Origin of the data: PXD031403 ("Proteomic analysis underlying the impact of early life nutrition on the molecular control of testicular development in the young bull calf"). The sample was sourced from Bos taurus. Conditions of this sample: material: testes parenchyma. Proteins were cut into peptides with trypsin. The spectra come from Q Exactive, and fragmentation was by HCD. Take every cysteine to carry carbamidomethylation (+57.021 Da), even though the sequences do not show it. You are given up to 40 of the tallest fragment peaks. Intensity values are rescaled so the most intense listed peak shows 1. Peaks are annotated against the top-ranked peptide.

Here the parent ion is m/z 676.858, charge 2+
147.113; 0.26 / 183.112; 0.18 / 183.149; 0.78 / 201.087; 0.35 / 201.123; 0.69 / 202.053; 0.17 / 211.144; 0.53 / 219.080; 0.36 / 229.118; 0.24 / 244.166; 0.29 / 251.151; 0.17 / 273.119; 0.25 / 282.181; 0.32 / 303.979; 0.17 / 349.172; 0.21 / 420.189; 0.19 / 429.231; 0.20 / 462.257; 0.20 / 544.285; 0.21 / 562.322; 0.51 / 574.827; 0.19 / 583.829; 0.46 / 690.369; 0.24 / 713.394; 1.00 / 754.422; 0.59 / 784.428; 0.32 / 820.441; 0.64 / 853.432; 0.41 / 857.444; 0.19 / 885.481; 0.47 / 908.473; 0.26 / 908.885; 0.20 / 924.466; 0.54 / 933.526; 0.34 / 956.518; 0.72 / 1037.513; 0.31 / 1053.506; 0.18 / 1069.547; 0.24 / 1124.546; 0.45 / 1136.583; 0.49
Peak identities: 147.113 = y1; 244.166 = y2; 820.441 = y8; 933.526 = y9; 273.119 = b3; 420.189 = b4
What it could be: {"TGNFISTSTSLPK": "very likely, 90%"}
Modifications: none
Elemental formula: C59H97N15O21
Monoisotopic mass: 1351.6983 Da
Share of listed intensity explained: 14%
From protein: U3 small nucleolar RNA-associated protein 18 homolog (UTP18, A0AAA9THB3)
Position in protein: 229-241
Species: Bos taurus
Neutral mass: 1351.701 Da
Order not fixed by the main ion series: T1-N3, S6-L11
Probably mixed in: EVAEAYEVLSDK, 2+, precursor 676.83. Ions: 229.118 = b2; 349.172 = y3; 462.257 = y4; 690.369 = y6; 853.432 = y7; 924.466 = y8; 1053.506 = y9; 1124.546 = y10